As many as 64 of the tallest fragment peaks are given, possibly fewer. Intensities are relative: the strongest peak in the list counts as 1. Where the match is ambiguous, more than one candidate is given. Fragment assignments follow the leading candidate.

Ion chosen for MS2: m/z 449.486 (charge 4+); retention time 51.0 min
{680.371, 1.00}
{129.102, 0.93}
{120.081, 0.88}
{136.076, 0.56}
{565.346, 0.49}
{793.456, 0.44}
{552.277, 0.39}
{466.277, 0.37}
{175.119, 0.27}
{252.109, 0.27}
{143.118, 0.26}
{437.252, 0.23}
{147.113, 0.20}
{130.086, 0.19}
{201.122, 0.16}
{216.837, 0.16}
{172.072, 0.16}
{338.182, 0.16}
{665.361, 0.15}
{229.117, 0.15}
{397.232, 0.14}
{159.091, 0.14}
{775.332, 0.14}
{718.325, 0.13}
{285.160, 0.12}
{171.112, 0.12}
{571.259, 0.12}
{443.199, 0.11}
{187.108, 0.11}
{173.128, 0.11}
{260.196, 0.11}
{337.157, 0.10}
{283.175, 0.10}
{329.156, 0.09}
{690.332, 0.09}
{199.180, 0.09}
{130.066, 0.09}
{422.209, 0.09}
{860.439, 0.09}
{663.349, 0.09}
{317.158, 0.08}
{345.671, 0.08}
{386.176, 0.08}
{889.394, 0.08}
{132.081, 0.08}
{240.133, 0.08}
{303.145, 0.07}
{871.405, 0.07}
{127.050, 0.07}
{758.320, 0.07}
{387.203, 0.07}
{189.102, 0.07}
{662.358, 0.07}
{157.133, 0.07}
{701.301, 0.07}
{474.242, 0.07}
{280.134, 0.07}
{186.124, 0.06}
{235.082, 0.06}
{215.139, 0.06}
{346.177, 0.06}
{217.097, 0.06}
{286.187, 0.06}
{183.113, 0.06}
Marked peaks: y1 = 147.113 | y3 = 466.277 | y4 = 565.346 | y4++ = 283.175 | y5 = 680.371 | y6 = 793.456 | y6++ = 397.232 | b3 = 172.072 | b5 = 443.199 | b6 = 571.259 | b7 = 718.325 | b9 = 889.394 | y1-H2O = 129.102 | y1-NH3 = 130.086 | y2-NH3 = 286.187 | y5-H2O = 662.358 | y5-NH3 = 663.349 | b7-NH3 = 701.301 | a7 = 690.332 | GL-CO internal = 143.118 | GL internal = 171.112 | ID-CO internal = 201.122 | ID internal = 229.117 | GDR internal = 329.156 | GGDR internal = 386.176 | imm. F = 120.081 | imm. Y = 136.076
Rank 1: GGGDRQFNGLIDVYRK [0.99]
Formula: C78H123N25O24 | Bonds covered: 10 of 15 | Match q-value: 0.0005 | Order not fixed by the main ion series: D4-R5, N8-G9, Y14-R15

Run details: Proteins were proteolysed with trypsin. How were the spectra acquired? On Q Exactive, using HCD.